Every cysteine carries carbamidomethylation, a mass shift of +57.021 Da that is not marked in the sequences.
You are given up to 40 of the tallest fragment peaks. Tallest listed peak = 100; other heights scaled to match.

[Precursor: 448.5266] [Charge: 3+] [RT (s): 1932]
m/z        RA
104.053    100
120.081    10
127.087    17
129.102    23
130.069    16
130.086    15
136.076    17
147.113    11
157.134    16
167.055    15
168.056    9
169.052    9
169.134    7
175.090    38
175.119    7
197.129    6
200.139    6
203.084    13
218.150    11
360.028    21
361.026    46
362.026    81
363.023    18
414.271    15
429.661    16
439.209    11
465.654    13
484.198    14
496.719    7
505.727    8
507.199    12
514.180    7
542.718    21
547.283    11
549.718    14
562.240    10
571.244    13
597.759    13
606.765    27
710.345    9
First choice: MAMDSLQDPVAK with a calcium ion in place of two protons (+37.947 Da) (unlocalised)
Confidence in the match: 0.90
Close rivals: none
Protein match: Soluble lytic murein transglycosylase SdpA (sdpA, A0A0H3C7P1); Residues: 76-87; Protein's organism: Caulobacter vibrioides; Neutral mass: 1342.558 Da
Ions assigned:
147.113: y1
218.150: y2
414.271: y4
505.727: y9++
571.244: y10++
606.765: y11++
203.084: b2
129.102: y1-H2O
130.086: y1-NH3
200.139: y2-H2O
496.719: y9-H2O++
562.240: y10-H2O++
597.759: y11-H2O++
175.090: a2
104.053: imm(M)

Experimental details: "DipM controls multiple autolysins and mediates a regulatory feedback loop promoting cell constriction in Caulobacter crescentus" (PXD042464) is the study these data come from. Sample species: Caulobacter vibrioides. The sample: strain: NA1000 derivative; material: cells; extract: anti-FLAG co-immunoprecipitation after formaldehyde crosslinking. Protein digestion was performed with trypsin. Spectra were recorded on Q Exactive Plus using HCD fragmentation.